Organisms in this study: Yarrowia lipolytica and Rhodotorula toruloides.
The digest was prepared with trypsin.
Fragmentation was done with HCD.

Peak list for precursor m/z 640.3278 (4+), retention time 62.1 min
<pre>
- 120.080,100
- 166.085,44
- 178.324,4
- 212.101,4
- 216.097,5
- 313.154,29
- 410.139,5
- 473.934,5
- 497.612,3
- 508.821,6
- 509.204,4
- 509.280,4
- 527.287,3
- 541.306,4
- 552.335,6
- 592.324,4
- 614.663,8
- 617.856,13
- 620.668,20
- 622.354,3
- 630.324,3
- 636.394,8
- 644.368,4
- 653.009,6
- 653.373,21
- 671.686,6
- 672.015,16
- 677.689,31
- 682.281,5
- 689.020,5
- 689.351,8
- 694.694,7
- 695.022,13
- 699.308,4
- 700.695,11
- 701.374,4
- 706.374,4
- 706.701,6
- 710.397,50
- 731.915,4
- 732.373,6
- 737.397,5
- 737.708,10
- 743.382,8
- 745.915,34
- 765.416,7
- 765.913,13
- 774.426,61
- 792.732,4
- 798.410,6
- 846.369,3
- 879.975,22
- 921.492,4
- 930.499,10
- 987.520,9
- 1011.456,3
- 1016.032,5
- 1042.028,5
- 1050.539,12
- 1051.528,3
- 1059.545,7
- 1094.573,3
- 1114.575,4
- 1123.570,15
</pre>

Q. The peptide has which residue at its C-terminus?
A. Phenylalanine, symbol F.

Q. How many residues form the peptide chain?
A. A total of 24 residues.

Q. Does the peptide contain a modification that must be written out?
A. No, there is none to report.

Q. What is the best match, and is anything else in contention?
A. LRHTKPGLLSMANAGPNTNGSQFF (firm)

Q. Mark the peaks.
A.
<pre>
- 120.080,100 F immonium
- 166.085,44 y1
- 178.324,4 ?
- 212.101,4 internal PN
- 216.097,5 internal NT
- 313.154,29 y2
- 410.139,5 ?
- 473.934,5 b13^3
- 497.612,3 b14^3
- 508.821,6 b9^2
- 509.204,4 ?
- 509.280,4 ?
- 527.287,3 ?
- 541.306,4 ?
- 552.335,6 b10^2
- 592.324,4 ?
- 614.663,8 ?
- 617.856,13 b11^2
- 620.668,20 b18^3
- 622.354,3 ?
- 630.324,3 ?
- 636.394,8 b5
- 644.368,4 b12-H2O^2
- 653.009,6 ?
- 653.373,21 b12^2
- 671.686,6 ?
- 672.015,16 ?
- 677.689,31 b20^3
- 682.281,5 y6-NH3
- 689.020,5 ?
- 689.351,8 ?
- 694.694,7 ?
- 695.022,13 ?
- 699.308,4 y6
- 700.695,11 ?
- 701.374,4 ?
- 706.374,4 ?
- 706.701,6 b21^3
- 710.397,50 b13^2
- 731.915,4 ?
- 732.373,6 ?
- 737.397,5 b14-NH3^2
- 737.708,10 ?
- 743.382,8 ?
- 745.915,34 b14^2
- 765.416,7 b15-H2O^2
- 765.913,13 b15-NH3^2
- 774.426,61 b15^2
- 792.732,4 ?
- 798.410,6 b23^3
- 846.369,3 ?
- 879.975,22 b17^2
- 921.492,4 b18-H2O^2
- 930.499,10 b18^2
- 987.520,9 b19^2
- 1011.456,3 y9
- 1016.032,5 b20^2
- 1042.028,5 ?
- 1050.539,12 b21-H2O^2
- 1051.528,3 ?
- 1059.545,7 b21^2
- 1094.573,3 ?
- 1114.575,4 b22-H2O^2
- 1123.570,15 b22^2
</pre>

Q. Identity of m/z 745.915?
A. For m/z 745.915, the assignment is b14^2: the first 14 residues (LRHTKPGLLSMANA), charge 2+.